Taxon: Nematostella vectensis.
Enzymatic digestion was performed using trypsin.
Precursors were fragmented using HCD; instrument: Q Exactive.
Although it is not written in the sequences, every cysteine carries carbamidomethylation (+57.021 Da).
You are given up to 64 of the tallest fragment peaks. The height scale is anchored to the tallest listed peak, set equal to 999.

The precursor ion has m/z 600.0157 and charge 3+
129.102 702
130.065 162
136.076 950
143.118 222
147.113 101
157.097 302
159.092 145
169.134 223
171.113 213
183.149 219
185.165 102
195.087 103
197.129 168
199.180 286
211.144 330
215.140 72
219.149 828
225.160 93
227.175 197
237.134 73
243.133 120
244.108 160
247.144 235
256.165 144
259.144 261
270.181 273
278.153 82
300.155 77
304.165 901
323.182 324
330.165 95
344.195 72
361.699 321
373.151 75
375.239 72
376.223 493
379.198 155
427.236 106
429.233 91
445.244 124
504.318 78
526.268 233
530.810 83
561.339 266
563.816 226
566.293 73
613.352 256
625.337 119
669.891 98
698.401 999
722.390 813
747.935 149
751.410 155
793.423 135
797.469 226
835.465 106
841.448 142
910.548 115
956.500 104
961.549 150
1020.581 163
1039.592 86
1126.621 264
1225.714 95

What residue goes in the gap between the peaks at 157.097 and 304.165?
Between the peaks lies a gap of 147.068, matching phenylalanine (F), for which the residue mass is 147.068.

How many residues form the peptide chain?
It contains 17 residues.

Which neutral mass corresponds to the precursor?
Evaluating 3 × (m/z − 1.00728) gives 1797.025 Da.

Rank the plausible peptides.
GVFVGLVSELVHGKPLF, 99%

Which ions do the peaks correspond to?
376.223 [y3]; 504.318 [y4]; 561.339 [y5]; 698.401 [y6]; 797.469 [y7]; 910.548 [y8]; 1039.592 [y9]; 1126.621 [y10]; 563.816 [y10++]; 613.352 [y11++]; 669.891 [y12++]; 747.935 [y14++]; 157.097 [b2]; 304.165 [b3]; 129.102 [a2]; 270.181 [internal VGL]; 323.182 [internal HGK]; 330.165 [internal SEL]; 429.233 [internal LVSE]

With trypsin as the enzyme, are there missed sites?
Zero missed sites.

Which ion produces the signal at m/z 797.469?
The peak at m/z 797.469 belongs to y7, i.e. the last 7 residues (VHGKPLF), charge 1+.